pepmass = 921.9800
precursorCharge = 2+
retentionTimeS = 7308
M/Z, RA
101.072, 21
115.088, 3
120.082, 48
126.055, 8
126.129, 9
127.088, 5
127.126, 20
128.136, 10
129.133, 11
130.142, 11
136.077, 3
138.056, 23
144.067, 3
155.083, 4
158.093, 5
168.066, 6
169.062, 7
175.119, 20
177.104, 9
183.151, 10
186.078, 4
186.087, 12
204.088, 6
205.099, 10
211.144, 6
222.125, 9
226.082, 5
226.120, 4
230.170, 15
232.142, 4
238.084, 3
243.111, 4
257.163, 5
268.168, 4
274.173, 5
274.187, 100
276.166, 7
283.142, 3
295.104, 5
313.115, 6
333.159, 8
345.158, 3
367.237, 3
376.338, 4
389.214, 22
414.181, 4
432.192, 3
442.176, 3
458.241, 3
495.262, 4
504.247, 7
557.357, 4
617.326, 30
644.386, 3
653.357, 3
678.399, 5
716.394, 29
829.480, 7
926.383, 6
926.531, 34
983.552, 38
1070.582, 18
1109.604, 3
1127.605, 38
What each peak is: 175.12 y1 +R, 274.19 y2 +V, 389.21 y3 +D, 617.33 y5 +LD, 716.39 y6 +V, 829.48 y7 +I, 926.53 y8 +P, 983.55 y9 +G, 1070.58 y10 +S, 1127.61 y11 +G, 158.09 y1-NH3, 257.16 y2-NH3, 1109.60 y11-H2O, 127.09 int. GP-CO, 155.08 int. GP, 177.10 int. FG-CO, 183.15 int. PI-CO, 186.09 int. GQ, 205.10 int. FG, 211.14 int. PI, 243.11 int. GQG, 268.17 int. GPI, 333.16 int. FGQ, 367.24 int. GPIV, 101.07 immonium Q, 120.08 immonium F
Putative IDs:
1) [Acetyl]-NARFGQGSGPIVLDDVR 0.99
Molecular formula: C79H127N25O26 | Mass error: +3.8 ppm | Explained intensity: 67% | Source protein: Scavenger receptor cysteine-rich domain-containing protein DMBT1 (DMBT1, Q9UGM3) | Protein's organism: Homo sapiens | Neutral mass: 1841.945 Da

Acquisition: The sample originates from Homo sapiens. The sample: material: induced sputum supernatant. These are HCD spectra.